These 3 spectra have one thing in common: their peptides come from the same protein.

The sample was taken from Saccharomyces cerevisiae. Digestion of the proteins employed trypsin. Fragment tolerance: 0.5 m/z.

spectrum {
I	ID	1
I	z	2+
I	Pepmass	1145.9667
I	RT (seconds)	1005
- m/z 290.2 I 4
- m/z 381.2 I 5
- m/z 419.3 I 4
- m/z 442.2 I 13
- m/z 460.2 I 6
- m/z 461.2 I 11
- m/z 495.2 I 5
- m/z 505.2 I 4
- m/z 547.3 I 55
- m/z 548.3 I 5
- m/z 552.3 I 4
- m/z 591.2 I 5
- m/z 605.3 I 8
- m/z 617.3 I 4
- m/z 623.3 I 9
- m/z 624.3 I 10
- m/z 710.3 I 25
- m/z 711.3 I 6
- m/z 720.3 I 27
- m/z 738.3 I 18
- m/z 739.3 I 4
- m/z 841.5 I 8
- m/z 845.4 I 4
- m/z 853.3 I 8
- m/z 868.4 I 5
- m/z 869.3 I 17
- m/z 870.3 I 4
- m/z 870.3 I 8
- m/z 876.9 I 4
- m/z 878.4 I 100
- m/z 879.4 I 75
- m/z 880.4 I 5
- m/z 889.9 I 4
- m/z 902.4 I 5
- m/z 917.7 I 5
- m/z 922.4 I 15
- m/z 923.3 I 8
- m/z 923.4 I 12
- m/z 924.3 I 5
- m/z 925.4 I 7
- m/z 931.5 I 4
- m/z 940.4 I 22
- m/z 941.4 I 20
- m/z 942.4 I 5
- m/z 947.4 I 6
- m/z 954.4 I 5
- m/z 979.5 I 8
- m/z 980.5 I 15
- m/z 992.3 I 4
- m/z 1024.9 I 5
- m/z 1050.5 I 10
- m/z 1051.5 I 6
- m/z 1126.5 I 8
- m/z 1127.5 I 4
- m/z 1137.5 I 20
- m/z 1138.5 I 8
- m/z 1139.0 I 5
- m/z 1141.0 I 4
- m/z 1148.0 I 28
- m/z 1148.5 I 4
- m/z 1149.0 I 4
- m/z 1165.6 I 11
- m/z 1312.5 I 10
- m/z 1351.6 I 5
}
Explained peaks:
290.2 y2
442.2 b4-H2O
460.2 b4
547.3 y4
548.3 y4 13C
605.3 b5-H2O
623.3 b5
710.3 y5
711.3 y5 13C
720.3 b6-H2O
738.3 b6
739.3 b6 13C
841.5 a7
869.3 b7
870.3 b7 13C
878.4 y7
922.4 b8-H2O
940.4 b8
979.5 y8
1050.5 y9
1051.5 y9 13C
1126.5 b9
1127.5 b9 13C
1148.5 y10-NH3
1165.6 y10
1312.5 b11
1351.6 y11
Leading candidate: ENTDYDMAWDATPAYEQDR [almost certain]

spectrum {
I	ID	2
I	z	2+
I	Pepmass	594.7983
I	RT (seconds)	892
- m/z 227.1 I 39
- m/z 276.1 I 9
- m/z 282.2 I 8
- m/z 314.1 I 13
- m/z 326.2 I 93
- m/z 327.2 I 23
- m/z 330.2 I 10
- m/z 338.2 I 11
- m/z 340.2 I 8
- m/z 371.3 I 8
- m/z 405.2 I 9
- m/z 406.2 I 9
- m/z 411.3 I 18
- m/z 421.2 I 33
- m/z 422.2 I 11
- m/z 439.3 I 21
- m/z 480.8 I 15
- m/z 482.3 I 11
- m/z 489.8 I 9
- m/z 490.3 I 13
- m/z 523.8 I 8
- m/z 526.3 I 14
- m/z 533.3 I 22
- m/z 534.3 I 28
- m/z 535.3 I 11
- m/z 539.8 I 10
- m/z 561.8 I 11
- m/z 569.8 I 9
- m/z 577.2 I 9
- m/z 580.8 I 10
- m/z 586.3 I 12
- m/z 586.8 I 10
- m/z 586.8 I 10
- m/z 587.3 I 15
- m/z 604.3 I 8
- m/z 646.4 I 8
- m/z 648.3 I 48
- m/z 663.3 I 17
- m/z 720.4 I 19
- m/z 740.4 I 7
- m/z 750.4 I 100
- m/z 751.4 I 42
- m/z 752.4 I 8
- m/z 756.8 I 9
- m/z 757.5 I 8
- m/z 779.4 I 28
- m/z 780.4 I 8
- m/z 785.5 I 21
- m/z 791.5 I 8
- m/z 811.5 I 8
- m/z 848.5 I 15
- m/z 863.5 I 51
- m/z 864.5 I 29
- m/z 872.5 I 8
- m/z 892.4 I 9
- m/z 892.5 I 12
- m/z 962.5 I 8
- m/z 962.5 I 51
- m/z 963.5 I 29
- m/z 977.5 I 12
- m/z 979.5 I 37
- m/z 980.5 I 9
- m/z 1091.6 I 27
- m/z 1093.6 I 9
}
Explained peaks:
227.1 b2
326.2 b3
411.3 a4
421.2 y3
422.2 y3 13C
439.3 b4
526.3 b5
534.3 y4
535.3 y4 13C
663.3 y5
740.4 a7
750.4 y6
751.4 y6 13C
863.5 y7
864.5 y7 13C
962.5 y8
963.5 y8 13C
1091.6 y9
Leading candidate: PEVISEIC(+57.02)NK [almost certain]

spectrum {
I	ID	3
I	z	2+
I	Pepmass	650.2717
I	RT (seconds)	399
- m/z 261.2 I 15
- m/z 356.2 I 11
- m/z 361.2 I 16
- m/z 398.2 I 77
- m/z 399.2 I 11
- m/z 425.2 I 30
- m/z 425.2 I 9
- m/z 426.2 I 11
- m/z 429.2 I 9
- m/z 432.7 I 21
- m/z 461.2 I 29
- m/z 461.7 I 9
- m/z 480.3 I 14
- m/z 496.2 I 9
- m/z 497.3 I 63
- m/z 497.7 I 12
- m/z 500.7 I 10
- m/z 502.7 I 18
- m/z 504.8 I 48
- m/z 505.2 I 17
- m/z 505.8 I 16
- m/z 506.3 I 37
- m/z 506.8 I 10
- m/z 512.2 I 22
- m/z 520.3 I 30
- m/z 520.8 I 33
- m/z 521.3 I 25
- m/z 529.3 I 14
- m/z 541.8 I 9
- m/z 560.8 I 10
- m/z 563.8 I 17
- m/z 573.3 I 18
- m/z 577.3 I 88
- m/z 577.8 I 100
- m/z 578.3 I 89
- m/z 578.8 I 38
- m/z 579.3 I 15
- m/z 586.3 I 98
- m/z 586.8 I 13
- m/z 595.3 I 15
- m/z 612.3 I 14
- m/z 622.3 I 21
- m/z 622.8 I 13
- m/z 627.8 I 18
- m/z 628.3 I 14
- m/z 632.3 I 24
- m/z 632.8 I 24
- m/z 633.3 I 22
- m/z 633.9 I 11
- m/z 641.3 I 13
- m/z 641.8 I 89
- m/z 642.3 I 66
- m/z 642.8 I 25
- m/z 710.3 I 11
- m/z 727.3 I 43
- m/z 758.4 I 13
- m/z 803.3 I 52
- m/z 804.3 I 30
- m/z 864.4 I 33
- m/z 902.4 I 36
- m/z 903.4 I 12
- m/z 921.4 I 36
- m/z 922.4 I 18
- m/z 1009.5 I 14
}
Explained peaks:
261.2 y2
361.2 b4-H2O
398.2 y3
399.2 y3 13C
432.7 y7(2+)
461.2 y8(2+)
480.3 y4-NH3
497.3 y4
504.8 y9(2+)
573.3 b6
577.3 b11(2+)
578.3 y10(2+)
595.3 y5-NH3
612.3 y5
641.3 p-H2O(2+)
710.3 y6-NH3
727.3 y6
803.3 b8
804.3 b8 13C
864.4 y7
902.4 b9
921.4 y8
922.4 y8 13C
Leading candidate: GSFSGHDDVHNQ [almost certain]

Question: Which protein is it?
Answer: Vacuolar cation-transporting ATPase YPK9 (YPK9, Q12697).

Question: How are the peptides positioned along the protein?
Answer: ENTDYDMAWDATPAYEQDR (136-154), GSFSGHDDVHNQ (264-275), PEVISEICNK (961-970).

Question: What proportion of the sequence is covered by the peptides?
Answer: Covered: 41 of 1472 residues = 3%.